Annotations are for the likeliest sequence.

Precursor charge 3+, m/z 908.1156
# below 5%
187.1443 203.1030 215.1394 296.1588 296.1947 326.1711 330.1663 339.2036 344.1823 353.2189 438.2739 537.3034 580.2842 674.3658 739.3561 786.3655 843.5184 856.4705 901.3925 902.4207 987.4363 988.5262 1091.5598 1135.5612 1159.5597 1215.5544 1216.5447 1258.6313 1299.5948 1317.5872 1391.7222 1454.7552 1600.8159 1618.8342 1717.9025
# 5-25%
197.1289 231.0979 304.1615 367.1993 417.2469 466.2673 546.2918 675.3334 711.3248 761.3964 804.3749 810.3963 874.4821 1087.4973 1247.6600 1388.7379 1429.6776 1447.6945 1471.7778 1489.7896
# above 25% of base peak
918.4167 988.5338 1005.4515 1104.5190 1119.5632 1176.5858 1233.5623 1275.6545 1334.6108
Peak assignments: 187.1443 is internal-LT-CO, 197.1289 is a2, 203.1030 is internal-TE-CO, 215.1394 is internal-LT, 231.0979 is internal-TE, 296.1588 is b3, 304.1615 is y2, 326.1711 is internal-LTE-H2O, 330.1663 is internal-TEV, 339.2036 is a4, 344.1823 is internal-LTE, 367.1993 is b4, 417.2469 is y3, 438.2739 is a5, 466.2673 is b5, 537.3034 is b6, 546.2918 is y4, 580.2842 is b12-NH3^2, 674.3658 is b7, 675.3334 is y5, 761.3964 is b8, 786.3655 is y6-H2O, 804.3749 is y6, 856.4705 is b9-H2O, 874.4821 is b9, 901.3925 is y7-NH3, 918.4167 is y7, 987.4363 is y8-H2O, 988.5262 is b10, 1005.4515 is y8, 1087.4973 is y9-NH3, 1104.5190 is y9, 1119.5632 is b11, 1159.5597 is b12-NH3, 1176.5858 is b12, 1215.5544 is y10-H2O, 1216.5447 is y10-NH3, 1233.5623 is y10, 1247.6600 is a13, 1258.6313 is b13-NH3, 1275.6545 is b13, 1317.5872 is y11-NH3, 1334.6108 is y11, 1388.7379 is b14, 1429.6776 is y12-H2O, 1447.6945 is y12, 1471.7778 is b15-H2O, 1489.7896 is b15, 1600.8159 is b16-H2O, 1618.8342 is b16, 1717.9025 is b17
Shortlist:
1) (-17.03)-QLAAVAHSLNMGVLTEVSNEEELER (confident, 99%)
PTMs: cyclisation to pyroglutamate on the N-terminus
Theoretical neutral mass: 2721.3280 Da
Precursor error: -1.1 ppm
Matched intensity: 92%
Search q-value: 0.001
Observed mass: 2721.325 Da

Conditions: Sample: Enterobacter cloacae. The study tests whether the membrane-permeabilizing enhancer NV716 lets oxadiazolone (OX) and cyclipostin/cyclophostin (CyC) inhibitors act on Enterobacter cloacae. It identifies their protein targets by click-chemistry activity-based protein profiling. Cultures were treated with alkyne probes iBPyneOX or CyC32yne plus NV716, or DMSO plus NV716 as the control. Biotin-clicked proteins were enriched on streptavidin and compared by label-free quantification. Experimental condition: strain: ATCC 23355; material: cell lysate; extract: streptavidin enrichment of click-labelled proteins. Peptides were produced with trypsin as the protease. The peptides were measured on Q Exactive Plus. Charge deconvolution was applied to those fragments whose charge was readable.